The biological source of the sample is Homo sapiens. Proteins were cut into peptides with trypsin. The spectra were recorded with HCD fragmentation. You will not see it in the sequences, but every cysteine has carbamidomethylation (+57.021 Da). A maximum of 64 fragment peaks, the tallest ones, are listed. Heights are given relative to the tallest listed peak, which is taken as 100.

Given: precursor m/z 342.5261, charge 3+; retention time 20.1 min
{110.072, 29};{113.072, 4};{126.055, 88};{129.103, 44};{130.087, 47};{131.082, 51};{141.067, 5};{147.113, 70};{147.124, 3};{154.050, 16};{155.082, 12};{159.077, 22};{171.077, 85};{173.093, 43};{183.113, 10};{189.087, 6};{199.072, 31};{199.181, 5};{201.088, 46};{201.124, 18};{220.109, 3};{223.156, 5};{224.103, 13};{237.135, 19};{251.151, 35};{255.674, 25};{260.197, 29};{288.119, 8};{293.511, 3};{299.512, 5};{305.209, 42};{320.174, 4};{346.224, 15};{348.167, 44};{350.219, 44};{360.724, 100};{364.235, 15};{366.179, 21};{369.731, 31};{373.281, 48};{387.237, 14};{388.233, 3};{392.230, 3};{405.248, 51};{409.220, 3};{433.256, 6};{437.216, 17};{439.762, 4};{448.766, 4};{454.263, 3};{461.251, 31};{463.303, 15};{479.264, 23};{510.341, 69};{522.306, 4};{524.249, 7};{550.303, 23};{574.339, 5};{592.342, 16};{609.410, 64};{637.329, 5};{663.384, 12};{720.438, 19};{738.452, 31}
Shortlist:
1) ESAEVHLIK (very strong, 99%)
PTMs: none; Chemical formula: C45H76N12O15; Theoretical neutral mass: 1024.5553 Da; Precursor mass error: +1.1 ppm; Explained intensity: 74%; Protein match: Coiled-coil domain-containing protein 92 (CCDC92, Q53HC0); Location: 251-259; Order not shown by the fragments: none
Fragment ions:
{110.072, 29} (Imm-H);{113.072, 4} (none);{126.055, 88} (none);{129.103, 44} (y1-H2O);{130.087, 47} (y1-NH3);{131.082, 51} (internal SA-CO);{141.067, 5} (internal SA-H2O);{147.113, 70} (y1);{147.124, 3} (none);{154.050, 16} (none);{155.082, 12} (none);{159.077, 22} (internal SA);{171.077, 85} (none);{173.093, 43} (internal AE-CO);{183.113, 10} (none);{189.087, 6} (a2);{199.072, 31} (b2-H2O);{199.181, 5} (none);{201.088, 46} (internal AE);{201.124, 18} (none);{220.109, 3} (none);{223.156, 5} (internal HL-CO);{224.103, 13} (none);{237.135, 19} (internal VH);{251.151, 35} (internal HL);{255.674, 25} (y4²⁺);{260.197, 29} (y2);{288.119, 8} (b3);{293.511, 3} (none);{299.512, 5} (y8³⁺);{305.209, 42} (y5²⁺);{320.174, 4} (none);{346.224, 15} (none);{348.167, 44} (internal EVH-H2O);{350.219, 44} (internal VHL);{360.724, 100} (y6-H2O²⁺);{364.235, 15} (internal HLI);{366.179, 21} (internal EVH);{369.731, 31} (y6²⁺);{373.281, 48} (y3);{387.237, 14} (none);{388.233, 3} (none);{392.230, 3} (none);{405.248, 51} (y7²⁺);{409.220, 3} (none);{433.256, 6} (none);{437.216, 17} (internal AEVH);{439.762, 4} (y8-H2O²⁺);{448.766, 4} (y8²⁺);{454.263, 3} (none);{461.251, 31} (none);{463.303, 15} (internal VHLI);{479.264, 23} (internal EVHL);{510.341, 69} (y4);{522.306, 4} (none);{524.249, 7} (none);{550.303, 23} (none);{574.339, 5} (none);{592.342, 16} (none);{609.410, 64} (y5);{637.329, 5} (none);{663.384, 12} (none);{720.438, 19} (y6-H2O);{738.452, 31} (y6)